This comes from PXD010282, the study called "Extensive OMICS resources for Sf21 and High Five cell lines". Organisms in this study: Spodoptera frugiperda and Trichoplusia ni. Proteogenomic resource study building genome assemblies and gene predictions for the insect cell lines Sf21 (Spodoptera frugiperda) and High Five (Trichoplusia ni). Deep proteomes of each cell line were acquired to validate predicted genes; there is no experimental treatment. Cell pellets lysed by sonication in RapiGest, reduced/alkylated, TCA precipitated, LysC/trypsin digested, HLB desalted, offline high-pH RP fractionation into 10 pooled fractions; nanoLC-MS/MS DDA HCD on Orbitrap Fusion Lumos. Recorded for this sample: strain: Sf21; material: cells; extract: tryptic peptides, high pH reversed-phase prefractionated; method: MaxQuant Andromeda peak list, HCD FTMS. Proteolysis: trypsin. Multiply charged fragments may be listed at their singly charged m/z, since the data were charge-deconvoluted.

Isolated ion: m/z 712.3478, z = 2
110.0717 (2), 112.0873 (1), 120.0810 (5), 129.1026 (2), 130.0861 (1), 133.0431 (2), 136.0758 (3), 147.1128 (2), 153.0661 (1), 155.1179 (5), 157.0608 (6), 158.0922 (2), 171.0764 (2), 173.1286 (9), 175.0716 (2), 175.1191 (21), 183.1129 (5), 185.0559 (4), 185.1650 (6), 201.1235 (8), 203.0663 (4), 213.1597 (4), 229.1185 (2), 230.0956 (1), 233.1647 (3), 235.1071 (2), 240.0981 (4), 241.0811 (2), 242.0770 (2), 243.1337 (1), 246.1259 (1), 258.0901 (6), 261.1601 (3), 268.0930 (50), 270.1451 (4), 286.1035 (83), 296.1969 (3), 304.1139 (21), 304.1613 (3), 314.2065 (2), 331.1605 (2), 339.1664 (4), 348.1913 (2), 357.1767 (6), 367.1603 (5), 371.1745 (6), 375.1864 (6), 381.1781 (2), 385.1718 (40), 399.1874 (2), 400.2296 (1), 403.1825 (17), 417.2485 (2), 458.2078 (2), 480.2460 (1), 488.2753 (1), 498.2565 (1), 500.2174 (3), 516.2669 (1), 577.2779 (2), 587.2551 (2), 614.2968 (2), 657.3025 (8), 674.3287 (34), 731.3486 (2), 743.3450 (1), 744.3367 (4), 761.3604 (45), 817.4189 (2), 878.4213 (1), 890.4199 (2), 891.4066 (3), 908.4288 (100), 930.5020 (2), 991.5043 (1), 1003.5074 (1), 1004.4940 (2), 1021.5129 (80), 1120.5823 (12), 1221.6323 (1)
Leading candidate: DSTVIFSPC[+57.0215]IER (secure)
Cleavages seen: 10 of 11 | Observed mass: 1422.681 Da | Residues the ladder does not order: D1-S2
Marked peaks:
112.0873  R-NH3 immonium
120.0810  F immonium
133.0431  C(cam) immonium
158.0922  y1-NH3
173.1286  int(TV-CO)
175.0716  a2
175.1191  y1
183.1129  int(TV-H2O)
185.0559  b2-H2O
185.1650  int(VI-CO)
201.1235  int(TV)
203.0663  b2
213.1597  int(VI)
230.0956  int(PC[+57.0215]-CO)
233.1647  int(IF-CO)
235.1071  int(FS)
243.1337  int(IE)
258.0901  int(PC[+57.0215])
261.1601  int(IF)
286.1035  b3-H2O
296.1969  int(TVI-H2O)
304.1139  b3
304.1613  y2
314.2065  int(TVI)
348.1913  int(IFS)
371.1745  int(PC[+57.0215]I)
375.1864  a4
385.1718  b4-H2O
403.1825  b4
417.2485  y3
458.2078  int(SPC[+57.0215]I)
488.2753  a5
498.2565  b5-H2O
500.2174  int(PC[+57.0215]IE)
516.2669  b5
577.2779  y4
657.3025  y5-NH3
674.3287  y5
743.3450  y6-H2O
744.3367  y6-NH3
761.3604  y6
890.4199  y7-H2O
891.4066  y7-NH3
908.4288  y7
1003.5074  y8-H2O
1004.4940  y8-NH3
1021.5129  y8
1120.5823  y9
1221.6323  y10